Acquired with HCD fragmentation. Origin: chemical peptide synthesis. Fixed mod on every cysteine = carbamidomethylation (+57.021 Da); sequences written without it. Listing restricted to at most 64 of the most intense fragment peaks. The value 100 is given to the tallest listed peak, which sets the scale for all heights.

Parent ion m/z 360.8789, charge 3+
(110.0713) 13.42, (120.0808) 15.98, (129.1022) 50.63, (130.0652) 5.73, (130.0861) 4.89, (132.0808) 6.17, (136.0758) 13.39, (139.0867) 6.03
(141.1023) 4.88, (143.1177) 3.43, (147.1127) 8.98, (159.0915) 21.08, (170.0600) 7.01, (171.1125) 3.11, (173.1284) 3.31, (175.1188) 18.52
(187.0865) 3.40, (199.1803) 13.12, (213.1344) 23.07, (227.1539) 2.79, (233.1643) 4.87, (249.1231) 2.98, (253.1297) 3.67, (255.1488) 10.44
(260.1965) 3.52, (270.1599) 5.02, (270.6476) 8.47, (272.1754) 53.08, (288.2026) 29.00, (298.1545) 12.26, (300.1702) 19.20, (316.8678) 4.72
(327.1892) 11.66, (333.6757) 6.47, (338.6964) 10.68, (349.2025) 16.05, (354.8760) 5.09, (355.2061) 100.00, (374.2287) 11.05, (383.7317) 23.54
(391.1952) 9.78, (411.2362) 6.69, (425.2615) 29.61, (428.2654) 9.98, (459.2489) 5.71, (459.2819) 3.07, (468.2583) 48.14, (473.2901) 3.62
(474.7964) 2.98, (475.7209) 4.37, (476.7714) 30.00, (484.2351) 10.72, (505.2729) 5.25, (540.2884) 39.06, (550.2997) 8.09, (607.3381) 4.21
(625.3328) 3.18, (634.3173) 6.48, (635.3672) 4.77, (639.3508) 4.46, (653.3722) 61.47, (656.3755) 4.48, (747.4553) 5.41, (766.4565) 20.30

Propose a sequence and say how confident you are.
KWIIDHLR
ID confidence: good, 90%

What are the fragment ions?
355.2061 precursor-NH3 3+
653.3722 y5
272.1754 internal-WI-CO
468.2583 y7-NH3 2+
540.2884 y4
476.7714 y7 2+
425.2615 y3
288.2026 y2
383.7317 y6 2+
213.1344 y3 2+
159.0915 W immonium
766.4565 y6
300.1702 internal-WI
175.1188 y1
110.0713 H immonium
298.1545 b2-NH3
327.1892 y5 2+
428.2654 b3
270.6476 y4 2+
411.2362 b3-NH3
354.8760 precursor-H2O 3+
635.3672 y5-H2O
656.3755 b5
639.3508 b5-NH3

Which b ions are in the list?
b3 and b5.

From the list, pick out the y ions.
y1, y2, y3, y4, y5, y6 and y7.